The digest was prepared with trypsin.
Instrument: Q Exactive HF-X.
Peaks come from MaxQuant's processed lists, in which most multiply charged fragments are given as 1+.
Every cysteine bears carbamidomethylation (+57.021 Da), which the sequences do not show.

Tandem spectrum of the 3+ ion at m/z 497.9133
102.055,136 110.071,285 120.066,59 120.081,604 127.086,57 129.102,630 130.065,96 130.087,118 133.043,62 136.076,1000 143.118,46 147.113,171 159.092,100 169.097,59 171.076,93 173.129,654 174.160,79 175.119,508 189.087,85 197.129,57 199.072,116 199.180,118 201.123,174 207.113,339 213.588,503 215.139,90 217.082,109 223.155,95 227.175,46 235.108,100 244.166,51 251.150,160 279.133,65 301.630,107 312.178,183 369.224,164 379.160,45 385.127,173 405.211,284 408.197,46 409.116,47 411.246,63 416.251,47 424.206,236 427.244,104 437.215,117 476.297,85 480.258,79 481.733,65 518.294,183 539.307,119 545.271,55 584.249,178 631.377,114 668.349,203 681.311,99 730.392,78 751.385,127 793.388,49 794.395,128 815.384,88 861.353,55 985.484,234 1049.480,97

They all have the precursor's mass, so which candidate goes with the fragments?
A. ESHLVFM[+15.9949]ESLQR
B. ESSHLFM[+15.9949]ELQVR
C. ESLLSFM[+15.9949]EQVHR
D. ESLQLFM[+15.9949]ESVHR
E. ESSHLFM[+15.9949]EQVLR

C, i.e. ESLLSFM[+15.9949]EQVHR.

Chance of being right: 99%
Fragment assignments:
120.081  immonium F
175.119  y1
110.071  immonium H
985.484  y8-CH4SO
668.349  y5
312.178  y2
102.055  a1
751.385  y6-CH4SO
539.307  y4
199.072  b2-H2O
217.082  b2
1049.480  y8
815.384  y6
189.087  a2
481.733  y7 2+
411.246  y3
408.197  y6 2+